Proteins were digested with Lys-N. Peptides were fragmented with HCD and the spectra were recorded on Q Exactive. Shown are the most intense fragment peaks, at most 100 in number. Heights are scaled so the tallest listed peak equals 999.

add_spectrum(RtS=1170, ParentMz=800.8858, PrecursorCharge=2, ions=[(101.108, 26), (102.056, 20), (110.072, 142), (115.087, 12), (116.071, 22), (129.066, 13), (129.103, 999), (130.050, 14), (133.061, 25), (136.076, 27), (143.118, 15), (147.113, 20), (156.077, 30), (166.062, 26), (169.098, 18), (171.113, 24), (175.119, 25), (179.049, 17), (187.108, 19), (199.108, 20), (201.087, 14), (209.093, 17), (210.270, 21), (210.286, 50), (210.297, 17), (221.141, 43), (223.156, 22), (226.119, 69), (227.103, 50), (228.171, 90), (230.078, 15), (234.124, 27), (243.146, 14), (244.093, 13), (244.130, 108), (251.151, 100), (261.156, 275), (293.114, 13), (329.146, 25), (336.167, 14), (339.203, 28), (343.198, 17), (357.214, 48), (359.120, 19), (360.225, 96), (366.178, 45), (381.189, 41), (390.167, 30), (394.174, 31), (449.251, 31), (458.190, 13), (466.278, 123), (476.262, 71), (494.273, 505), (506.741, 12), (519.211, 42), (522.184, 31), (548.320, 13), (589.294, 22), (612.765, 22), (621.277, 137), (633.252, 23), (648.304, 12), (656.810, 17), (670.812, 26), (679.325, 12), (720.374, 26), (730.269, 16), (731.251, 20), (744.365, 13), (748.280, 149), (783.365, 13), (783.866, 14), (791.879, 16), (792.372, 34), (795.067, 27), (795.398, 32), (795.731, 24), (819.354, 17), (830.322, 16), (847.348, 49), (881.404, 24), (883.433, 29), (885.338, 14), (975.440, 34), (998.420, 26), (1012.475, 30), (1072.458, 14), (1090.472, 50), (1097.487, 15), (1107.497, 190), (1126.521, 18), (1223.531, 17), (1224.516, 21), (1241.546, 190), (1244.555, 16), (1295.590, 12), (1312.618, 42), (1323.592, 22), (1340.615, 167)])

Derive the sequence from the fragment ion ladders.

Precursor m/z 800.8858 at 2+ works out to 1599.757 Da neutral mass.

y-ion ladder, read starting at the C-terminus, from H2O plus a proton (19.018):
y1 133.061: +114.043 = N
y2 261.156: +128.095 = K
y3 360.225: +99.069 = V
y5 589.294: +229.069 = perhaps D + N (order unknown)
y7 881.404: +292.110 = perhaps E + Y (order unknown)
y9 1107.497: +226.093 = perhaps E + P (order unknown)
y10 1244.555: +137.058 = H
Last y -> MH+ (whole peptide): 356.21 = a stretch of undetermined residues

b-ion series, N-terminus onward, starting at 1.007 (a proton):
b2 244.130: +243.123 = perhaps D + K, or R + S (order unknown)
b3 357.214: +113.084 = L/I
b4 494.273: +137.059 = H
b6 720.374: +226.101 = perhaps E + P (order unknown)
b7 883.433: +163.059 = Y
b8 1012.475: +129.042 = E
b9 1126.521: +114.046 = N
b10 1241.546: +115.025 = D
b11 1340.615: +99.069 = V
From: last b ion; to: whole peptide (MH+ - H2O); difference: 242.14 = perhaps E + L/I, or K + N (order unknown)

Sequence with mass gaps: [243.123 Da]LH[226.101 Da]YENDVKN. Read L as L or I.

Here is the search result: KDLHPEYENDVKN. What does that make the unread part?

243.123: KD, 243.122 by calculation
226.101: PE, 226.095 by calculation
Whole peptide: calculated 1599.753 Da, measured 1599.757.

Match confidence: 99%
Peak assignments: 494.273 -> b4, 261.156 -> y2, 1107.497 -> y9, 1241.546 -> b10, 1340.615 -> b11, 748.280 -> PEYEND internal, 110.072 -> imm. H, 621.277 -> b10(2+), 466.278 -> a4, 244.130 -> b2, 251.151 -> LH internal, 360.225 -> y3, 228.171 -> VK internal, 476.262 -> b4-H2O, 226.119 -> b2-H2O, 227.103 -> b2-NH3, 1090.472 -> y9-NH3, 357.214 -> b3, 366.178 -> DLH internal, 1312.618 -> a11, 519.211 -> PEYE internal, 792.372 -> p-NH3(2+), 522.184 -> YEND internal, 390.167 -> PEY internal, 1012.475 -> b8, 883.433 -> b7, 339.203 -> b3-H2O, 136.076 -> imm. Y, 101.108 -> a1, 670.812 -> b11(2+), 720.374 -> b6, 329.146 -> NDV internal, 133.061 -> y1, 881.404 -> y7, 633.252 -> PEYEN internal, 589.294 -> y5, 1323.592 -> b11-NH3, 612.765 -> b10-NH3(2+), 223.156 -> LH-CO internal, 1224.516 -> b10-NH3, 102.056 -> imm. E, 359.120 -> END internal, 1126.521 -> b9, 343.198 -> y3-NH3, 1223.531 -> b10-H2O, 1244.555 -> y10, 791.879 -> p-H2O(2+), 230.078 -> ND internal, 243.146 -> y2-H2O, 293.114 -> EY internal, 458.190 -> ENDV internal, 244.093 -> EN internal, 506.741 -> b8(2+), 679.325 -> y11(2+)